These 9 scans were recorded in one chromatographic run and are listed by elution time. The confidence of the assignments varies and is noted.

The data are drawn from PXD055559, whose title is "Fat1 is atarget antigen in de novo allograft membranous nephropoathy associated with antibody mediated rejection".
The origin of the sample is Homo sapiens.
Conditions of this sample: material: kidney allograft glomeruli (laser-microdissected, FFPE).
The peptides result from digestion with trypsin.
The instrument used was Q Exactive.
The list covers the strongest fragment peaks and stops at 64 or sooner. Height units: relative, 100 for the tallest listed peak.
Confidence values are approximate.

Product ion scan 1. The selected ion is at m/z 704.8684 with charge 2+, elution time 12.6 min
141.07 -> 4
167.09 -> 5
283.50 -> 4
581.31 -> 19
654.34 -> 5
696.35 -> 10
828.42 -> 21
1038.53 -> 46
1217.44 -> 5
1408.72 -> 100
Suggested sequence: RKEEVADPTAHR
Est. probability: 0.60
Fragment matches:
141.07 -> 4 "n/a"
167.09 -> 5 "n/a"
283.50 -> 4 "n/a"
581.31 -> 19 "y5"
654.34 -> 5 "n/a"
696.35 -> 10 "y6"
828.42 -> 21 "b7"
1038.53 -> 46 "n/a"
1217.44 -> 5 "n/a"
1408.72 -> 100 "parent"

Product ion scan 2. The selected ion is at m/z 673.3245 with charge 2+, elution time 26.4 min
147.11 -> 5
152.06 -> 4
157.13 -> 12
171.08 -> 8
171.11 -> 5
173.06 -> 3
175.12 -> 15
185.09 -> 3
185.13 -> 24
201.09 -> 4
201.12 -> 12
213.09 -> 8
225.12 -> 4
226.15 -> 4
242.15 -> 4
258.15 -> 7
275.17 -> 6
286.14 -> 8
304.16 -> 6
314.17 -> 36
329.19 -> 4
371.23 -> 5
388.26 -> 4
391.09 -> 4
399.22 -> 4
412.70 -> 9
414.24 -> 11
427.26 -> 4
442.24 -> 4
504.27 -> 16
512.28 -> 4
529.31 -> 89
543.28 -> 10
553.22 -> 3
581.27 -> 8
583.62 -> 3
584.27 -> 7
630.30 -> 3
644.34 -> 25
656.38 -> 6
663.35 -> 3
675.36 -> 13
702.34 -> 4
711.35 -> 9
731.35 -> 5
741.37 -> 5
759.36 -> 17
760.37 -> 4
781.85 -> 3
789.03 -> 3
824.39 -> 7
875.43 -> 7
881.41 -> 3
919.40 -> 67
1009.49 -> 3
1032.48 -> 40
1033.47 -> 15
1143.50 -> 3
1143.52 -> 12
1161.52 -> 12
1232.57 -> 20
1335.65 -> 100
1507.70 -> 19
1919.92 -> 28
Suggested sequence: IAELC(cam)DDPKER
Est. probability: 0.99
Mods: carbamidomethylation on C5
Theoretical neutral mass: 1344.6344 Da
Protein match: Vinculin (VCL, P18206)
Location: 418-428
Order not shown by the fragments: P8-K9
Fragment matches:
147.11 -> 5 "n/a"
152.06 -> 4 "n/a"
157.13 -> 12 "a2"
171.08 -> 8 "n/a"
171.11 -> 5 "n/a"
173.06 -> 3 "n/a"
175.12 -> 15 "y1"
185.09 -> 3 "int. DP-CO"
185.13 -> 24 "b2"
201.09 -> 4 "int. AE"
201.12 -> 12 "n/a"
213.09 -> 8 "int. DP"
225.12 -> 4 "n/a"
226.15 -> 4 "int. PK"
242.15 -> 4 "n/a"
258.15 -> 7 "int. KE"
275.17 -> 6 "n/a"
286.14 -> 8 "n/a"
304.16 -> 6 "y2"
314.17 -> 36 "b3"
329.19 -> 4 "n/a"
371.23 -> 5 "n/a"
388.26 -> 4 "n/a"
391.09 -> 4 "int. C(cam)DD"
399.22 -> 4 "n/a"
412.70 -> 9 "n/a"
414.24 -> 11 "n/a"
427.26 -> 4 "b4"
442.24 -> 4 "n/a"
504.27 -> 16 "n/a"
512.28 -> 4 "y4-NH3"
529.31 -> 89 "y4"
543.28 -> 10 "n/a"
553.22 -> 3 "n/a"
581.27 -> 8 "y9 2+"
583.62 -> 3 "n/a"
584.27 -> 7 "n/a"
630.30 -> 3 "n/a"
644.34 -> 25 "y5"
656.38 -> 6 "n/a"
663.35 -> 3 "n/a"
675.36 -> 13 "n/a"
702.34 -> 4 "n/a"
711.35 -> 9 "n/a"
731.35 -> 5 "n/a"
741.37 -> 5 "n/a"
759.36 -> 17 "y6"
760.37 -> 4 "n/a"
781.85 -> 3 "n/a"
789.03 -> 3 "n/a"
824.39 -> 7 "n/a"
875.43 -> 7 "n/a"
881.41 -> 3 "n/a"
919.40 -> 67 "y7"
1009.49 -> 3 "n/a"
1032.48 -> 40 "y8"
1033.47 -> 15 "n/a"
1143.50 -> 3 "n/a"
1143.52 -> 12 "y9-H2O"
1161.52 -> 12 "y9"
1232.57 -> 20 "y10"
1335.65 -> 100 "n/a"
1507.70 -> 19 "n/a"
1919.92 -> 28 "n/a"

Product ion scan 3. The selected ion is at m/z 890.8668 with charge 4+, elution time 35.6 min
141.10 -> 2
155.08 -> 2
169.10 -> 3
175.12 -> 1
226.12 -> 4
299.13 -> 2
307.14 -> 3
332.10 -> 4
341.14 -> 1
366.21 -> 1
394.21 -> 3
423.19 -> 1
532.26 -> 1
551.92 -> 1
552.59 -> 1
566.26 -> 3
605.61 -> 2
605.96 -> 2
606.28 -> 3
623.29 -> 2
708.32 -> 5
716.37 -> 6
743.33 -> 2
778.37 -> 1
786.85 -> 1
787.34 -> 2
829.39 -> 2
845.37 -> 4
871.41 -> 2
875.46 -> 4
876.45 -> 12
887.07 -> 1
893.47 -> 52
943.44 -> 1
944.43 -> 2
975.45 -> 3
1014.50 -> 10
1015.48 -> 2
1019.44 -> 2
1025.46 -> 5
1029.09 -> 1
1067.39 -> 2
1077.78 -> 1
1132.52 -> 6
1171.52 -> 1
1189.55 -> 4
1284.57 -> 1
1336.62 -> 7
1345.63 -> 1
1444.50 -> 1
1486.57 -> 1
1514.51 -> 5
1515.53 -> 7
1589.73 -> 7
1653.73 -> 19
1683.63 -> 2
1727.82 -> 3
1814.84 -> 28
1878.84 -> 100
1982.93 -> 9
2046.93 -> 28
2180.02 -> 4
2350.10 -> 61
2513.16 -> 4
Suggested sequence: GNC(cam)FC(cam)YGHASEC(cam)APAPGAPAHAEGM(ox)VHGAC(cam)IC(cam)K
Est. probability: 0.90
Mods: carbamidomethylation on C3, carbamidomethylation on C5, carbamidomethylation on C12, oxidation on M25, carbamidomethylation on C30 and carbamidomethylation on C32
Theoretical neutral mass: 3559.4407 Da
Protein match: Laminin subunit beta-2 (LAMB2, P55268)
Location: 281-313
Order not shown by the fragments: G1-C3, F4-A9, S10-A13, P16-A18, P19-A20, H21-M25, G28-I31, C32-K33
Fragment matches:
141.10 -> 2 "n/a"
155.08 -> 2 "n/a"
169.10 -> 3 "n/a"
175.12 -> 1 "n/a"
226.12 -> 4 "int. APG"
299.13 -> 2 "n/a"
307.14 -> 3 "y2"
332.10 -> 4 "b3"
341.14 -> 1 "n/a"
366.21 -> 1 "n/a"
394.21 -> 3 "int. PAPGA"
423.19 -> 1 "y7 2+"
532.26 -> 1 "n/a"
551.92 -> 1 "y15 3+"
552.59 -> 1 "n/a"
566.26 -> 3 "n/a"
605.61 -> 2 "n/a"
605.96 -> 2 "n/a"
606.28 -> 3 "n/a"
623.29 -> 2 "n/a"
708.32 -> 5 "y6"
716.37 -> 6 "n/a"
743.33 -> 2 "y13 2+"
778.37 -> 1 "n/a"
786.85 -> 1 "n/a"
787.34 -> 2 "n/a"
829.39 -> 2 "n/a"
845.37 -> 4 "y7"
871.41 -> 2 "n/a"
875.46 -> 4 "n/a"
876.45 -> 12 "n/a"
887.07 -> 1 "n/a"
893.47 -> 52 "n/a"
943.44 -> 1 "y19-CH4SO 2+"
944.43 -> 2 "y8"
975.45 -> 3 "y19 2+"
1014.50 -> 10 "n/a"
1015.48 -> 2 "n/a"
1019.44 -> 2 "n/a"
1025.46 -> 5 "n/a"
1029.09 -> 1 "n/a"
1067.39 -> 2 "b9"
1077.78 -> 1 "n/a"
1132.52 -> 6 "n/a"
1171.52 -> 1 "n/a"
1189.55 -> 4 "n/a"
1284.57 -> 1 "n/a"
1336.62 -> 7 "n/a"
1345.63 -> 1 "n/a"
1444.50 -> 1 "n/a"
1486.57 -> 1 "n/a"
1514.51 -> 5 "b13"
1515.53 -> 7 "n/a"
1589.73 -> 7 "y15-CH4SO"
1653.73 -> 19 "y15"
1683.63 -> 2 "n/a"
1727.82 -> 3 "n/a"
1814.84 -> 28 "y18-CH4SO"
1878.84 -> 100 "y18"
1982.93 -> 9 "y20-CH4SO"
2046.93 -> 28 "y20"
2180.02 -> 4 "n/a"
2350.10 -> 61 "n/a"
2513.16 -> 4 "n/a"

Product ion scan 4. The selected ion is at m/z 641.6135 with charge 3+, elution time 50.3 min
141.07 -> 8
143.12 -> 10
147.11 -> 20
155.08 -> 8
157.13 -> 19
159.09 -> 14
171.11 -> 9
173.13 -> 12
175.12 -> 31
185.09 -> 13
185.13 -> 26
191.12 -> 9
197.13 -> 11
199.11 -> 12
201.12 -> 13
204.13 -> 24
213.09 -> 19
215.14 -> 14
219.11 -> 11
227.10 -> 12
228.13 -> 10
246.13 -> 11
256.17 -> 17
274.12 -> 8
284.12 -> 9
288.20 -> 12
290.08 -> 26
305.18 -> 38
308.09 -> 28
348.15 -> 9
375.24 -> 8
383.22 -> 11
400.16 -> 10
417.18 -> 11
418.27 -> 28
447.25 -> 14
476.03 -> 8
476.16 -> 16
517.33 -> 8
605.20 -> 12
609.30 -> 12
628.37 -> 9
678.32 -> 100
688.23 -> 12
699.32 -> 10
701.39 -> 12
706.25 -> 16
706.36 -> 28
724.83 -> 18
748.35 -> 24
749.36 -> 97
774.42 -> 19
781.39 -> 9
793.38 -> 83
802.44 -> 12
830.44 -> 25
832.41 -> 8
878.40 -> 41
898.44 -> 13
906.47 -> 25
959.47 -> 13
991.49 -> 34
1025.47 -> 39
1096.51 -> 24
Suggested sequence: C(cam)EWETPEGC(cam)EQVLTGK
Est. probability: 0.99
Mods: carbamidomethylation on C1 and carbamidomethylation on C9
Theoretical neutral mass: 1921.8186 Da
Protein match: C4b-binding protein alpha chain (C4BPA, P04003)
Location: 538-553
Order not shown by the fragments: C1-E2, P6-E7, G8-Q11
Fragment matches:
141.07 -> 8 "n/a"
143.12 -> 10 "n/a"
147.11 -> 20 "y1"
155.08 -> 8 "n/a"
157.13 -> 19 "n/a"
159.09 -> 14 "W immonium"
171.11 -> 9 "n/a"
173.13 -> 12 "n/a"
175.12 -> 31 "n/a"
185.09 -> 13 "n/a"
185.13 -> 26 "n/a"
191.12 -> 9 "n/a"
197.13 -> 11 "n/a"
199.11 -> 12 "n/a"
201.12 -> 13 "y4-NH3 2+"
204.13 -> 24 "y2"
213.09 -> 19 "n/a"
215.14 -> 14 "n/a"
219.11 -> 11 "n/a"
227.10 -> 12 "n/a"
228.13 -> 10 "n/a"
246.13 -> 11 "n/a"
256.17 -> 17 "n/a"
274.12 -> 8 "n/a"
284.12 -> 9 "int. PEG"
288.20 -> 12 "n/a"
290.08 -> 26 "b2"
305.18 -> 38 "y3"
308.09 -> 28 "n/a"
348.15 -> 9 "n/a"
375.24 -> 8 "n/a"
383.22 -> 11 "n/a"
400.16 -> 10 "n/a"
417.18 -> 11 "int. WET"
418.27 -> 28 "y4"
447.25 -> 14 "n/a"
476.03 -> 8 "n/a"
476.16 -> 16 "b3"
517.33 -> 8 "y5"
605.20 -> 12 "b4"
609.30 -> 12 "y11 2+"
628.37 -> 9 "y6-NH3"
678.32 -> 100 "n/a"
688.23 -> 12 "b5-H2O"
699.32 -> 10 "n/a"
701.39 -> 12 "n/a"
706.25 -> 16 "b5"
706.36 -> 28 "n/a"
724.83 -> 18 "n/a"
748.35 -> 24 "n/a"
749.36 -> 97 "n/a"
774.42 -> 19 "n/a"
781.39 -> 9 "n/a"
793.38 -> 83 "n/a"
802.44 -> 12 "n/a"
830.44 -> 25 "n/a"
832.41 -> 8 "n/a"
878.40 -> 41 "n/a"
898.44 -> 13 "n/a"
906.47 -> 25 "n/a"
959.47 -> 13 "n/a"
991.49 -> 34 "y9"
1025.47 -> 39 "n/a"
1096.51 -> 24 "n/a"

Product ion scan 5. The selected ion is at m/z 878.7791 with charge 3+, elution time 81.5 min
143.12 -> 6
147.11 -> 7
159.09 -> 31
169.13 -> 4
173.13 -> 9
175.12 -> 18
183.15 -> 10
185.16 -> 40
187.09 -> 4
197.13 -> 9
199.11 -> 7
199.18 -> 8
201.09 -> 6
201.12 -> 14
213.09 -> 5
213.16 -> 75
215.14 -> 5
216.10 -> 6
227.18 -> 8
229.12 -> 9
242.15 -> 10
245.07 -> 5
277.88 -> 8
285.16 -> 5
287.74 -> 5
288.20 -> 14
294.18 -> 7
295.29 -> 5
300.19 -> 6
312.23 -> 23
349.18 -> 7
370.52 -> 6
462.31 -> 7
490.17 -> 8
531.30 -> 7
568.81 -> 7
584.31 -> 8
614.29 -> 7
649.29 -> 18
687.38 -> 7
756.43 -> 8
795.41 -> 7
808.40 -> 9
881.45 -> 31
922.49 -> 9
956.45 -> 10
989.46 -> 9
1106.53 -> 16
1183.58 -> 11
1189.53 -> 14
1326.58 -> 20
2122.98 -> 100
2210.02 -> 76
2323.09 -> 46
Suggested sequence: VLVLSPDTLQLEHMFYVGQDSSR
Est. probability: 0.90
Mods: none
Theoretical neutral mass: 2633.3159 Da
Protein match: Rho guanine nucleotide exchange factor 17 (ARHGEF17, Q96PE2)
Location: 1839-1861
Order not shown by the fragments: V1-L2, P6-E12, M14-V17, G18-D20
Fragment matches:
143.12 -> 6 "n/a"
147.11 -> 7 "n/a"
159.09 -> 31 "n/a"
169.13 -> 4 "n/a"
173.13 -> 9 "int. LS-CO"
175.12 -> 18 "y1"
183.15 -> 10 "n/a"
185.16 -> 40 "a2"
187.09 -> 4 "n/a"
197.13 -> 9 "int. TL-H2O"
199.11 -> 7 "n/a"
199.18 -> 8 "n/a"
201.09 -> 6 "n/a"
201.12 -> 14 "int. LS"
213.09 -> 5 "int. PD"
213.16 -> 75 "b2"
215.14 -> 5 "int. TL"
216.10 -> 6 "n/a"
227.18 -> 8 "n/a"
229.12 -> 9 "n/a"
242.15 -> 10 "int. LQ"
245.07 -> 5 "n/a"
277.88 -> 8 "n/a"
285.16 -> 5 "int. VGQ"
287.74 -> 5 "n/a"
288.20 -> 14 "n/a"
294.18 -> 7 "n/a"
295.29 -> 5 "n/a"
300.19 -> 6 "int. VLS"
312.23 -> 23 "b3"
349.18 -> 7 "y3"
370.52 -> 6 "n/a"
462.31 -> 7 "n/a"
490.17 -> 8 "n/a"
531.30 -> 7 "n/a"
568.81 -> 7 "n/a"
584.31 -> 8 "n/a"
614.29 -> 7 "n/a"
649.29 -> 18 "y6"
687.38 -> 7 "n/a"
756.43 -> 8 "n/a"
795.41 -> 7 "n/a"
808.40 -> 9 "n/a"
881.45 -> 31 "n/a"
922.49 -> 9 "n/a"
956.45 -> 10 "n/a"
989.46 -> 9 "n/a"
1106.53 -> 16 "n/a"
1183.58 -> 11 "n/a"
1189.53 -> 14 "y10"
1326.58 -> 20 "y11"
2122.98 -> 100 "y18"
2210.02 -> 76 "y19"
2323.09 -> 46 "y20"

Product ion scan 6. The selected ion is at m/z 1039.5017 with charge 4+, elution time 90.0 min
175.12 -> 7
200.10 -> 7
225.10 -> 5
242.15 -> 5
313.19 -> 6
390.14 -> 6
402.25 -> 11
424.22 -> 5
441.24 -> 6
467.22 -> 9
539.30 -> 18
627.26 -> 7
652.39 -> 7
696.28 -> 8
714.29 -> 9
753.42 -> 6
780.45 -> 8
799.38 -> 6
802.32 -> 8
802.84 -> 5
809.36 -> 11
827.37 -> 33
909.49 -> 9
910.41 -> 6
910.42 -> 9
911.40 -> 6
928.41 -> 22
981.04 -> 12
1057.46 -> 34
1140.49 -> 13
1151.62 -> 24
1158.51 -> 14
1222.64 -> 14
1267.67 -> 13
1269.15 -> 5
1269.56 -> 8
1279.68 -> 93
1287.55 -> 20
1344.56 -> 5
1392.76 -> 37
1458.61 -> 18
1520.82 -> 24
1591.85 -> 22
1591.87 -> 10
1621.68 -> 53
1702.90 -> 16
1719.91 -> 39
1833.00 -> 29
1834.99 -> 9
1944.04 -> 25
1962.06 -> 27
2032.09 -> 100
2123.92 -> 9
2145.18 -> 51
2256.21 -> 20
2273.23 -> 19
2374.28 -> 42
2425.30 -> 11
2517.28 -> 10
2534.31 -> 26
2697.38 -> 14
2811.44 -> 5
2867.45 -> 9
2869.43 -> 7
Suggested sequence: HSLEC(cam)SLTETESNYC(cam)AQLAQIQAQIGALEEQLHQVR
Est. probability: 0.99
Mods: carbamidomethylation on C5 and carbamidomethylation on C15
Theoretical neutral mass: 4153.9797 Da
Order not shown by the fragments: H1-S2, L3-E4, S12-A16, L28-E29, Q34-V35
Fragment matches:
175.12 -> 7 "y1"
200.10 -> 7 "int. AQ"
225.10 -> 5 "b2"
242.15 -> 5 "int. QL"
313.19 -> 6 "int. AQL"
390.14 -> 6 "n/a"
402.25 -> 11 "y3"
424.22 -> 5 "n/a"
441.24 -> 6 "int. QLAQ"
467.22 -> 9 "b4"
539.30 -> 18 "y4"
627.26 -> 7 "b5"
652.39 -> 7 "y5"
696.28 -> 8 "b6-H2O"
714.29 -> 9 "b6"
753.42 -> 6 "n/a"
780.45 -> 8 "y6"
799.38 -> 6 "a7"
802.32 -> 8 "n/a"
802.84 -> 5 "n/a"
809.36 -> 11 "b7-H2O"
827.37 -> 33 "b7"
909.49 -> 9 "y7"
910.41 -> 6 "b8-H2O"
910.42 -> 9 "n/a"
911.40 -> 6 "n/a"
928.41 -> 22 "b8"
981.04 -> 12 "y17 2+"
1057.46 -> 34 "b9"
1140.49 -> 13 "b10-H2O"
1151.62 -> 24 "y9"
1158.51 -> 14 "b10"
1222.64 -> 14 "y10"
1267.67 -> 13 "n/a"
1269.15 -> 5 "n/a"
1269.56 -> 8 "n/a"
1279.68 -> 93 "y11"
1287.55 -> 20 "b11"
1344.56 -> 5 "n/a"
1392.76 -> 37 "y12"
1458.61 -> 18 "n/a"
1520.82 -> 24 "y13"
1591.85 -> 22 "y14"
1591.87 -> 10 "n/a"
1621.68 -> 53 "n/a"
1702.90 -> 16 "y15-NH3"
1719.91 -> 39 "y15"
1833.00 -> 29 "y16"
1834.99 -> 9 "n/a"
1944.04 -> 25 "y17-NH3"
1962.06 -> 27 "n/a"
2032.09 -> 100 "y18"
2123.92 -> 9 "b18"
2145.18 -> 51 "y19"
2256.21 -> 20 "y20-NH3"
2273.23 -> 19 "y20"
2374.28 -> 42 "n/a"
2425.30 -> 11 "n/a"
2517.28 -> 10 "n/a"
2534.31 -> 26 "n/a"
2697.38 -> 14 "n/a"
2811.44 -> 5 "n/a"
2867.45 -> 9 "n/a"
2869.43 -> 7 "n/a"

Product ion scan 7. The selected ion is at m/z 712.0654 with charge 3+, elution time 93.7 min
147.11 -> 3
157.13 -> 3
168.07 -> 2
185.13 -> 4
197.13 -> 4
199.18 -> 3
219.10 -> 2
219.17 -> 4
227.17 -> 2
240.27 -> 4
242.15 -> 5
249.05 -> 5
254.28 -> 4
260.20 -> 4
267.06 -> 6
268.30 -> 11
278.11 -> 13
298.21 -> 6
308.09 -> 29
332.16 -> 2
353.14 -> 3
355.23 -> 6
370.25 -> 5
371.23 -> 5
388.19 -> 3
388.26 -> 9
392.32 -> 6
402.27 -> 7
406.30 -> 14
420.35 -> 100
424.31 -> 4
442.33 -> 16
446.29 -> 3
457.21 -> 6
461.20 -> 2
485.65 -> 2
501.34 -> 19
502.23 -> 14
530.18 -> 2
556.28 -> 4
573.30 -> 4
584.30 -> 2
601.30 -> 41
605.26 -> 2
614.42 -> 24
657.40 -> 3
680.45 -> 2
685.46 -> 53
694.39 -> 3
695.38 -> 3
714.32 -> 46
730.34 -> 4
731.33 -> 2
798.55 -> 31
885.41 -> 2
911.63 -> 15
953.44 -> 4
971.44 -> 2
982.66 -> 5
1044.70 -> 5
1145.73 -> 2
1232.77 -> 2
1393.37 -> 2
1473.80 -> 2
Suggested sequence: (pyro)-QLYNVEATSYALLALLQLK
Est. probability: 0.99
Mods: cyclisation to pyroglutamate on the N-terminus
Theoretical neutral mass: 2133.1722 Da
Protein match: Complement C3 (C3, P01024)
Location: 1226-1244
Order not shown by the fragments: Q1-Y3, A7-T8
Fragment matches:
147.11 -> 3 "y1"
157.13 -> 3 "n/a"
168.07 -> 2 "n/a"
185.13 -> 4 "n/a"
197.13 -> 4 "a2"
199.18 -> 3 "n/a"
219.10 -> 2 "n/a"
219.17 -> 4 "n/a"
227.17 -> 2 "n/a"
240.27 -> 4 "n/a"
242.15 -> 5 "n/a"
249.05 -> 5 "n/a"
254.28 -> 4 "n/a"
260.20 -> 4 "y2"
267.06 -> 6 "n/a"
268.30 -> 11 "n/a"
278.11 -> 13 "n/a"
298.21 -> 6 "int. ALL"
308.09 -> 29 "n/a"
332.16 -> 2 "n/a"
353.14 -> 3 "n/a"
355.23 -> 6 "int. LLQ"
370.25 -> 5 "y3-H2O"
371.23 -> 5 "y3-NH3"
388.19 -> 3 "b3"
388.26 -> 9 "y3"
392.32 -> 6 "n/a"
402.27 -> 7 "n/a"
406.30 -> 14 "n/a"
420.35 -> 100 "n/a"
424.31 -> 4 "n/a"
442.33 -> 16 "n/a"
446.29 -> 3 "n/a"
457.21 -> 6 "n/a"
461.20 -> 2 "n/a"
485.65 -> 2 "n/a"
501.34 -> 19 "y4"
502.23 -> 14 "b4"
530.18 -> 2 "n/a"
556.28 -> 4 "n/a"
573.30 -> 4 "a5"
584.30 -> 2 "n/a"
601.30 -> 41 "b5"
605.26 -> 2 "n/a"
614.42 -> 24 "y5"
657.40 -> 3 "n/a"
680.45 -> 2 "n/a"
685.46 -> 53 "y6"
694.39 -> 3 "n/a"
695.38 -> 3 "n/a"
714.32 -> 46 "n/a"
730.34 -> 4 "b6"
731.33 -> 2 "n/a"
798.55 -> 31 "y7"
885.41 -> 2 "b8-NH3"
911.63 -> 15 "y8"
953.44 -> 4 "n/a"
971.44 -> 2 "b9-H2O"
982.66 -> 5 "y9"
1044.70 -> 5 "n/a"
1145.73 -> 2 "y10"
1232.77 -> 2 "y11"
1393.37 -> 2 "n/a"
1473.80 -> 2 "n/a"

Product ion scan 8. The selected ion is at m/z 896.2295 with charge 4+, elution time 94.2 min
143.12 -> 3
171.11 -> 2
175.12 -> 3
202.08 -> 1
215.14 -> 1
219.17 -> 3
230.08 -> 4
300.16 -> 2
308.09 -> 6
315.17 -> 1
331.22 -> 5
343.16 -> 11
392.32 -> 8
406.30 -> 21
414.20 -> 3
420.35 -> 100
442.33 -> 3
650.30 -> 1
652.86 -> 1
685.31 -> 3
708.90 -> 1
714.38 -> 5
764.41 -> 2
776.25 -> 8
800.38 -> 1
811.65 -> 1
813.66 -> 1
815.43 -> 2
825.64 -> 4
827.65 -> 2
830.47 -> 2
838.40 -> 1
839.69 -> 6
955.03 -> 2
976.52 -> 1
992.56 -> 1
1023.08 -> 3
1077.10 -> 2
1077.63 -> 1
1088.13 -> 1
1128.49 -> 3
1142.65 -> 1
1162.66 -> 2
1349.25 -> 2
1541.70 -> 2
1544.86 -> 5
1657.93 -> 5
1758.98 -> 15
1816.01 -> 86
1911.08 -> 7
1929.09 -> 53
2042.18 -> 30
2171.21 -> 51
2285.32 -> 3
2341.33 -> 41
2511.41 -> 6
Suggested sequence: NDLADGVNSGQGLGIEIIGTLQLVLC(cam)VLATTDRR
Est. probability: 0.99
Mods: carbamidomethylation on C26
Theoretical neutral mass: 3580.8883 Da
Protein match: Aquaporin-1 (AQP1, P29972)
Location: 127-160
Order not shown by the fragments: N1-D2, D5-V7, N8-Q11, L23-D32
Fragment matches:
143.12 -> 3 "int. GL-CO"
171.11 -> 2 "int. GL"
175.12 -> 3 "y1"
202.08 -> 1 "a2"
215.14 -> 1 "int. TL"
219.17 -> 3 "n/a"
230.08 -> 4 "b2"
300.16 -> 2 "int. DLA"
308.09 -> 6 "n/a"
315.17 -> 1 "a3"
331.22 -> 5 "y2"
343.16 -> 11 "b3"
392.32 -> 8 "n/a"
406.30 -> 21 "n/a"
414.20 -> 3 "b4"
420.35 -> 100 "n/a"
442.33 -> 3 "n/a"
650.30 -> 1 "n/a"
652.86 -> 1 "n/a"
685.31 -> 3 "b7"
708.90 -> 1 "y12 2+"
714.38 -> 5 "n/a"
764.41 -> 2 "y13-NH3 2+"
776.25 -> 8 "n/a"
800.38 -> 1 "n/a"
811.65 -> 1 "n/a"
813.66 -> 1 "n/a"
815.43 -> 2 "n/a"
825.64 -> 4 "n/a"
827.65 -> 2 "n/a"
830.47 -> 2 "n/a"
838.40 -> 1 "n/a"
839.69 -> 6 "n/a"
955.03 -> 2 "n/a"
976.52 -> 1 "n/a"
992.56 -> 1 "n/a"
1023.08 -> 3 "n/a"
1077.10 -> 2 "y19-H2O 2+"
1077.63 -> 1 "n/a"
1088.13 -> 1 "n/a"
1128.49 -> 3 "b12"
1142.65 -> 1 "y20 2+"
1162.66 -> 2 "y21-NH3 2+"
1349.25 -> 2 "n/a"
1541.70 -> 2 "n/a"
1544.86 -> 5 "y13"
1657.93 -> 5 "y14"
1758.98 -> 15 "y15"
1816.01 -> 86 "y16"
1911.08 -> 7 "y17-H2O"
1929.09 -> 53 "y17"
2042.18 -> 30 "y18"
2171.21 -> 51 "y19"
2285.32 -> 3 "n/a"
2341.33 -> 41 "y21"
2511.41 -> 6 "y23"

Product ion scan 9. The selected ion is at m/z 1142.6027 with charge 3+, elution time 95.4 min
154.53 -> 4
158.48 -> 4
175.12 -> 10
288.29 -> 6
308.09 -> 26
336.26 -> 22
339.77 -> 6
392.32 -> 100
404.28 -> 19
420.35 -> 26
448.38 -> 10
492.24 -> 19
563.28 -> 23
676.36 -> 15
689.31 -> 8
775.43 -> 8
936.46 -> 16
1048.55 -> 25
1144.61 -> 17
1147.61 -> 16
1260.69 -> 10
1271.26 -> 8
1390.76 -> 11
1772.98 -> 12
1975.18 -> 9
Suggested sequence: NDLADGVNSGQGLGIEIIGTLQLVLC(cam)VLATTDR
Est. probability: 0.90
Mods: carbamidomethylation on C26
Theoretical neutral mass: 3424.7872 Da
Protein match: Aquaporin-1 (AQP1, P29972)
Location: 127-159
Order not shown by the fragments: N1-I17, I18-Q22, L25-C26, T30-D32
Fragment matches:
154.53 -> 4 "n/a"
158.48 -> 4 "n/a"
175.12 -> 10 "y1"
288.29 -> 6 "n/a"
308.09 -> 26 "n/a"
336.26 -> 22 "n/a"
339.77 -> 6 "n/a"
392.32 -> 100 "n/a"
404.28 -> 19 "n/a"
420.35 -> 26 "n/a"
448.38 -> 10 "n/a"
492.24 -> 19 "y4"
563.28 -> 23 "y5"
676.36 -> 15 "y6"
689.31 -> 8 "n/a"
775.43 -> 8 "y7"
936.46 -> 16 "n/a"
1048.55 -> 25 "y9"
1144.61 -> 17 "n/a"
1147.61 -> 16 "y10"
1260.69 -> 10 "y11"
1271.26 -> 8 "n/a"
1390.76 -> 11 "n/a"
1772.98 -> 12 "y16"
1975.18 -> 9 "n/a"